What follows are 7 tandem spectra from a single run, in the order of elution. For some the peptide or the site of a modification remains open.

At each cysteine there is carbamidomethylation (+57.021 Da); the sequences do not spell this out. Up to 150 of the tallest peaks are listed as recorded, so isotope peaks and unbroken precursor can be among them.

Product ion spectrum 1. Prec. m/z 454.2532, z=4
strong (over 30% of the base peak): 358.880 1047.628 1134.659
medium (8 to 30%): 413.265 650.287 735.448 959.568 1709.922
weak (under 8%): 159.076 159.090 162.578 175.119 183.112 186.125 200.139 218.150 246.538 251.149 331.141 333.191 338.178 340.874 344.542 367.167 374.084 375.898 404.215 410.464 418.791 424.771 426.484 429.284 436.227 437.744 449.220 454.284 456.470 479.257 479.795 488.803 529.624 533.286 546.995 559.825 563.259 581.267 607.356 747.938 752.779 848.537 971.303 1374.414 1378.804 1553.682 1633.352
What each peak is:
218.150 y2 +AK
183.112 y3 2+ +F
479.257 y4 +N
607.356 y5 +K
735.448 y6 +K
848.537 y7 +I
424.771 y7 2+
488.803 y8 2+ +Q
1047.628 y9 +A
1134.659 y10 +S
529.624 y14 3+
581.267 b5
959.568 y8-NH3
563.259 b5-H2O
200.139 a2
159.076 internal SA
251.149 internal IH
Candidate: NIHESVSAQIKKNFAK
Estimated confidence: 99%
Alternative assignments: none
PTMs: none; Calculated mass: 1812.9846 Da; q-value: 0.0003; Measured neutral mass: 1812.984 Da; Stretches of unproven order: N1-I2, H3-S5, A15-K16

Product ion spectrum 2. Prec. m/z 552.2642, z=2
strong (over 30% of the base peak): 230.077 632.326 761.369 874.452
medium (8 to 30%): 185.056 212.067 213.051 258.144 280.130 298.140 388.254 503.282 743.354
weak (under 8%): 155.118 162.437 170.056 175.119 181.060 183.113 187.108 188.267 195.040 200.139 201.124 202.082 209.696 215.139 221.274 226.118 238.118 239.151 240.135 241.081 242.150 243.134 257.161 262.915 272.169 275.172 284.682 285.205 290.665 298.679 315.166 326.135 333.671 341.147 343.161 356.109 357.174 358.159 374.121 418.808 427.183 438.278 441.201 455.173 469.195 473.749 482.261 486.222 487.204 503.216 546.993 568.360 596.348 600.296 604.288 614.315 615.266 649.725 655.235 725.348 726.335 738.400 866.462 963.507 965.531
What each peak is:
275.172 y2 +QK
388.254 y3 +L
503.282 y4 +D
632.326 y5 +E
761.369 y6 +E
874.452 y7 +I
230.077 b2 +DN
343.161 b3 +I
257.161 y2-H2O
258.144 y2-NH3
614.315 y5-H2O
743.354 y6-H2O
212.067 b2-H2O
213.051 b2-NH3
326.135 b3-NH3
455.173 b4-NH3
202.082 a2
315.166 a3
215.139 internal IE-CO
242.150 internal LQ
243.134 internal IE
356.109 internal EED-H2O
358.159 internal EDL
374.121 internal EED
486.222 internal NIEE
487.204 internal IEED
Candidate: DNIEEDLQK
Estimated confidence: 99%
Alternative assignments: none
PTMs: none; Calculated mass: 1102.5142 Da; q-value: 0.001; Measured neutral mass: 1102.514 Da; Stretches of unproven order: D1-N2, Q8-K9

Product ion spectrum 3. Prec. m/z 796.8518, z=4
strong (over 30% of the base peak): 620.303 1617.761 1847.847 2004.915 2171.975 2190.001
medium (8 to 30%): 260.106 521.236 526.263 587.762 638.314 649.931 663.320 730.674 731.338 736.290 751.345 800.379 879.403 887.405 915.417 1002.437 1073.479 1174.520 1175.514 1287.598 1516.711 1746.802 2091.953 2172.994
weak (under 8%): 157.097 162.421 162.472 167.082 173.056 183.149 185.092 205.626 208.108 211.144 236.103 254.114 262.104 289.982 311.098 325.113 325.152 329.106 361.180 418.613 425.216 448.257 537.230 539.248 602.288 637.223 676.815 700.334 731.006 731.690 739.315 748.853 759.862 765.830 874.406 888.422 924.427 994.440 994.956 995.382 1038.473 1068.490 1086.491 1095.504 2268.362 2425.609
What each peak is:
425.216 y3 +SYR
526.263 y4 +T
663.320 y5 +H
800.379 y6 +H
887.405 y7 +S
1002.437 y8 +D
1073.479 y9 +A
1174.520 y10 +T
587.762 y10 2+
1287.598 y11 +L
1516.711 y13 +TQ
1617.761 y14 +T
1746.802 y15 +E
1847.847 y16 +T
924.427 y16 2+
2190.001 y20
1095.504 y20 2+
730.674 y20 3+
173.056 b2 +DG
637.223 b6
736.290 b7 +V
995.382 b9 +MQ
915.417 y16-H2O 2+
994.956 y18-NH3 2+
1038.473 y19-NH3 2+
2171.975 y20-H2O
1086.491 y20-H2O 2+
329.106 b4-H3PO4
539.248 b6-H3PO4
638.314 b7-H3PO4
157.097 internal PS-CO
167.082 internal PS-H2O
183.149 internal PI-CO
185.092 internal PS
211.144 internal PI
260.106 internal MQ
731.006 y20 3+ iso1
731.338 y20 3+ iso2
1175.514 y10 iso1
2172.994 y20-H2O iso1
Candidate: DGSS(+79.97)PIVMQPSSATETTQLTADSHHTSYR
Estimated confidence: 80%
Alternative assignments: DGS(+79.97)SPIVMQPSSATETTQLTADSHHTSYR - 20%
Measured neutral mass: 3183.378 Da

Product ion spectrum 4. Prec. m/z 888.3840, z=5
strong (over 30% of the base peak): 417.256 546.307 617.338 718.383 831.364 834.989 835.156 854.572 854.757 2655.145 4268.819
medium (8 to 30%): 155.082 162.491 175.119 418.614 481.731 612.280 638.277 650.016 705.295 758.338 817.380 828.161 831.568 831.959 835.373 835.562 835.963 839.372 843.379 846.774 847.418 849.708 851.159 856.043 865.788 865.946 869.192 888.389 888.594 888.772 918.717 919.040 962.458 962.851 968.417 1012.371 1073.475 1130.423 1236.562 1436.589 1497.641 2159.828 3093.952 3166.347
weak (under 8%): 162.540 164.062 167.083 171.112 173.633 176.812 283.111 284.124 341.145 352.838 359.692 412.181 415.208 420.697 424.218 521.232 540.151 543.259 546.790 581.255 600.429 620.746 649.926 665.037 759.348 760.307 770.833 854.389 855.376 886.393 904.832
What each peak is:
175.119 y1 +R
417.256 y4 +GGK
546.307 y5 +E
617.338 y6 +A
718.383 y7 +T
359.692 y7 2+
847.418 y8 +E
424.218 y8 2+
962.458 y9 +D
481.731 y9 2+
171.112 b2 +LG
843.379 b16 2+
415.208 y8-H2O 2+
1073.475 y10-H2O
620.746 y11-H2O 2+
638.277 y12-H3PO4 2+
760.307 y14-H3PO4 2+
2159.828 y19-H3PO4
2655.145 y24-H3PO4
888.389 parent 5+
284.124 internal PGE
341.145 internal GPGE
412.181 internal PGEQ
543.259 internal YEIH
888.594 parent 5+ iso1
Candidate: LGPGEQYEIHSGTTNTPSVIVHVCEDDEDS(+79.97)EDETAEGGKR
Estimated confidence: 90%
Alternative assignments: none
PTMs: phosphorylation on S30; Calculated mass: 4436.8864 Da; Measured neutral mass: 4436.884 Da; Stretches of unproven order: L1-G2, P3-T16, P17-E31, G37-K39

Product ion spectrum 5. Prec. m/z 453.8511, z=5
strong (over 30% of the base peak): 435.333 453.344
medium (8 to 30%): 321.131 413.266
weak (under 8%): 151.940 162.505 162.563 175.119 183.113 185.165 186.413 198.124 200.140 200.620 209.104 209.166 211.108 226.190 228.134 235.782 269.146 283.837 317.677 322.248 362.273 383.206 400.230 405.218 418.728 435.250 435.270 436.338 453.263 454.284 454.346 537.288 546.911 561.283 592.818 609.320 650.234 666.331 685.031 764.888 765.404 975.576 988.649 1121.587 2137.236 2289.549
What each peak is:
175.119 y1 +R
400.230 y3 +PQ
200.620 y3 2+
537.288 y4 +H
269.146 y4 2+
666.331 y5 +E
765.404 y6 +V
383.206 y6 2+
1121.587 y9 +LDQ
561.283 y9 2+
609.320 y15 3+
685.031 y17 3+ +NI
185.165 a2
Candidate: VLNIAHVLFHLDQVEHPQR
Estimated confidence: 90%
Alternative assignments: none
PTMs: none; Calculated mass: 2264.2178 Da; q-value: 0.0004; Measured neutral mass: 2264.219 Da; Stretches of unproven order: V1-L2, N3-I4, A5-H10, L11-Q13, P17-Q18

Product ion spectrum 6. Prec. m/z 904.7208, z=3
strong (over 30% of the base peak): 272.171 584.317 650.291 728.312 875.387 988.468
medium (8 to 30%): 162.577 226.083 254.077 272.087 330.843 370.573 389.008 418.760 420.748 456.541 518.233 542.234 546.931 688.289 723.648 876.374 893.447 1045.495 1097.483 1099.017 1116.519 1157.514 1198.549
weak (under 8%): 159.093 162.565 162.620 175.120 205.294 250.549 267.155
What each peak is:
175.120 y1 +R
272.171 y2 +P
584.317 y5 +PNT
542.234 b5
728.312 b6 +W
875.387 b7 +F
988.468 b8 +L
1045.495 b9 +G
1116.519 b10 +A
1097.483 y11-H3PO4
159.093 W immonium
Candidate: (+42.01)-ASHGFWFLGAENASGDGSQS(+79.97)PNTPR
Estimated confidence: 70%
Alternative assignments: (+42.01)-ASHGFWFLGAENASGDGS(+79.97)QSPNTPR - 15%
Measured neutral mass: 2711.141 Da

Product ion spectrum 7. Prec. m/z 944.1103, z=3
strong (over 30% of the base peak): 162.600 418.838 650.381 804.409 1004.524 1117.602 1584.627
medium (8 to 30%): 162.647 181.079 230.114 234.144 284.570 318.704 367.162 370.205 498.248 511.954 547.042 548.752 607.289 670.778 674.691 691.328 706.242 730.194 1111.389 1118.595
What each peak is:
234.144 y2 +SK
691.328 y6
804.409 y7 +L
1004.524 y9 +SL
1117.602 y10 +I
230.114 b2 +QT
Candidate: QTTLADAEQS(+79.97)SVESSVISLLQEAESK
Estimated confidence: 20%
Alternative assignments: QTTLADAEQSS(+79.97)VESSVISLLQEAESK - 15%; QTT(+79.97)LADAEQSSVESSVISLLQEAESK - 10%; QTTLADAEQSSVES(+79.97)SVISLLQEAESK - 5%
Measured neutral mass: 2829.309 Da

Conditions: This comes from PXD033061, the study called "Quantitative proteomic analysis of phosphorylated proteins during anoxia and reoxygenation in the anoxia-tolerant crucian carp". The specimen is from Carassius carassius. Conditions of this sample: material: brain; extract: phosphopeptides (TiO2 enrichment). The enzyme used for digestion was trypsin. Acquired on Q Exactive.